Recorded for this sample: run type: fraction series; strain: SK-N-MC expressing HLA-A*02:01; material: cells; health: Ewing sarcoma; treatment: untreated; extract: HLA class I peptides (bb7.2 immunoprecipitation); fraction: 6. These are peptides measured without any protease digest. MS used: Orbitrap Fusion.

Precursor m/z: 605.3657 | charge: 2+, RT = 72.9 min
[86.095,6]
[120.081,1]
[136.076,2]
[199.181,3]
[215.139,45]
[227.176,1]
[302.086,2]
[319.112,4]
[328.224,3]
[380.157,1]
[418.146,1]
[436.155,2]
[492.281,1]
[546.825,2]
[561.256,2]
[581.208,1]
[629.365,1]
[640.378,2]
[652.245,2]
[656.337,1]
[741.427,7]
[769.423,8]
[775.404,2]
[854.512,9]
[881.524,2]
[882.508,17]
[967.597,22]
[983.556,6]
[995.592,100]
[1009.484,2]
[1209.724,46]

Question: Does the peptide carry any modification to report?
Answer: Nope.

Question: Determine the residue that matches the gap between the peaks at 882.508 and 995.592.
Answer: Taking the difference yields 113.084, in agreement with leucine or isoleucine (L/I), residue mass 113.084.

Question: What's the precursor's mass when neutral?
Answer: It comes to 1208.717 Da, via (m/z − 1.00728) × 2.

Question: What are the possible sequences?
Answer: ILQERELLPV
Match confidence: 98%
Runners-up: none close

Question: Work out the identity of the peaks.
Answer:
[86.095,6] L/I immonium
[120.081,1] ?
[136.076,2] ?
[199.181,3] a2+
[215.139,45] y2+
[227.176,1] b2+
[302.086,2] ?
[319.112,4] ?
[328.224,3] y3+
[380.157,1] ?
[418.146,1] ?
[436.155,2] ?
[492.281,1] y8++
[546.825,2] b9++
[561.256,2] ?
[581.208,1] ?
[629.365,1] ?
[640.378,2] b5+
[652.245,2] ?
[656.337,1] ?
[741.427,7] a6+
[769.423,8] b6+
[775.404,2] ?
[854.512,9] a7+
[881.524,2] ?
[882.508,17] b7+
[967.597,22] a8+
[983.556,6] y8+
[995.592,100] b8+
[1009.484,2] ?
[1209.724,46] precursor+

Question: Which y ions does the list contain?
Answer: y2, y3 and y8.